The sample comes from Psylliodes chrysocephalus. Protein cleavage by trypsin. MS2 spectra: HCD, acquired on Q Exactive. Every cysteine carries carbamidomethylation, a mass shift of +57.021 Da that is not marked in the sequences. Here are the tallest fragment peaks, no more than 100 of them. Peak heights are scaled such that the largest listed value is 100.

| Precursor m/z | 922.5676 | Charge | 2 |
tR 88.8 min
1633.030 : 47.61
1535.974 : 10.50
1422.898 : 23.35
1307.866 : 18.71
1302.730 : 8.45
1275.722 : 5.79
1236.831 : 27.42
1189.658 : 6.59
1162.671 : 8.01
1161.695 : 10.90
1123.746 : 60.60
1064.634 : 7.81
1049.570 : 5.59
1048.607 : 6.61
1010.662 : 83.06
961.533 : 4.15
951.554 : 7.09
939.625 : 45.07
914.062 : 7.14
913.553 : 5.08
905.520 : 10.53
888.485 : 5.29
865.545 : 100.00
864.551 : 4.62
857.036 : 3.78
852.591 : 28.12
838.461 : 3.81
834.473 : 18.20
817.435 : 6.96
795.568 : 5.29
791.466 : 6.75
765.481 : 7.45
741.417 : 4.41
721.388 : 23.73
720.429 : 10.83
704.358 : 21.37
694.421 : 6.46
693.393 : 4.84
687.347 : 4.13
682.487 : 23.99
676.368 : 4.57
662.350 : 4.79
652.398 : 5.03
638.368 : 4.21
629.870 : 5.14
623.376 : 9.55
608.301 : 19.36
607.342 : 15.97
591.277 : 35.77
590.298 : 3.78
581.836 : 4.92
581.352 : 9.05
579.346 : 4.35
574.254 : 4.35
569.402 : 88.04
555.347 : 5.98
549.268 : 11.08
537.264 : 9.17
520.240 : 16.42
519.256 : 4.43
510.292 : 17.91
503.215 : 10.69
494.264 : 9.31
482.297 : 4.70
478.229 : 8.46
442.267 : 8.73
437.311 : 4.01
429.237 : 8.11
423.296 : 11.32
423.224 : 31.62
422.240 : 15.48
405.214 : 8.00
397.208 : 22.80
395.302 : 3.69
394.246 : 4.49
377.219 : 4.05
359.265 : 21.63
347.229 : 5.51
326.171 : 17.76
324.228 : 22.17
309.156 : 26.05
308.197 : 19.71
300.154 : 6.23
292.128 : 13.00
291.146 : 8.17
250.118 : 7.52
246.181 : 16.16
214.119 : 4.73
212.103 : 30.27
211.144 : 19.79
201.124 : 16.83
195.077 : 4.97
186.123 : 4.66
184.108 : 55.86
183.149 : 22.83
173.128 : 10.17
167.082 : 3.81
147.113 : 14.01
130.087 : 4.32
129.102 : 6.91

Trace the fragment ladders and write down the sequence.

Neutral precursor mass: 1843.121 Da, from m/z 922.5676 at charge 2+.

y series, read from the C-terminus, starting from water plus a proton (19.018):
y1 147.113: +128.095 = K
y2 246.181: +99.068 = V
y3 359.265: +113.084 = L/I
y5 569.402: +210.137 = tentatively L/I + P, order unknown
y6 682.487: +113.085 = L/I
y7 795.568: +113.081 = L/I
y8 852.591: +57.023 = G
y9 939.625: +87.034 = S
y10 1010.662: +71.037 = A
y11 1123.746: +113.084 = L/I
y12 1236.831: +113.085 = L/I
y13 1307.866: +71.035 = A
y14 1422.898: +115.032 = D
y15 1535.974: +113.076 = L/I
y16 1633.030: +97.056 = P
From the last y ion to the whole peptide (MH+): 211.10 = tentatively N + P, order unknown

Stepping through the b ions from the N-terminus, beginning from a proton (1.007):
b2 212.103: +211.096 = tentatively N + P, order unknown
b3 309.156: +97.053 = P
b4 422.240: +113.084 = L/I
b5 537.264: +115.024 = D
b6 608.301: +71.037 = A
b7 721.388: +113.087 = L/I
b8 834.473: +113.085 = L/I
b 1049.570: +215.097 = tentatively N + T, or Q + S, order unknown
b 1275.722: +226.152 = maybe L/I + L/I

These steps get as far as [211.096]PLDALLASGLL[210.137]LVK, leaving the gaps open. L stands for leucine or isoleucine, which have the same mass.

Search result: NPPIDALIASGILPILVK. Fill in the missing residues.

Gap 211.096 -> NP (211.096)
Gap 210.137 -> PI (210.137)
The peptide's calculated mass is 1843.118 Da.

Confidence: very strong, 99%
Ion assignments:
y1 147.113
y2 246.181
y3 359.265
y5 569.402
y6 682.487
y7 795.568
y8 852.591
y9 939.625
y10 1010.662
y11 1123.746
y12 1236.831
y13 1307.866
y14 1422.898
y15 1535.974
y16 1633.030
y17(2+) 865.545
b2 212.103
b3 309.156
b4 422.240
b5 537.264
b6 608.301
b7 721.388
b8 834.473
b11 1049.570
b13 1275.722
y1-H2O 129.102
y1-NH3 130.087
y17-NH3(2+) 857.036
b2-NH3 195.077
b3-H2O 291.146
b3-NH3 292.128
b4-NH3 405.214
b5-H2O 519.256
b5-NH3 520.240
b6-H2O 590.298
b6-NH3 591.277
b7-NH3 704.358
b9-NH3 888.485
a2 184.108
a4 394.246
a7 693.393
precursor-H2O(2+) 913.553
precursor-NH3(2+) 914.062
int. PI-CO 183.149
int. PI 211.144
int. IDA 300.154
int. PPI 308.197
int. ILP 324.228
int. PID 326.171
int. PIDA 397.208
int. PPID 423.224
int. PILV 423.296
int. ILPI 437.311
int. PPIDA 494.264
int. PIDAL 510.292
int. PPIDAL 607.342
int. PIDALI 623.376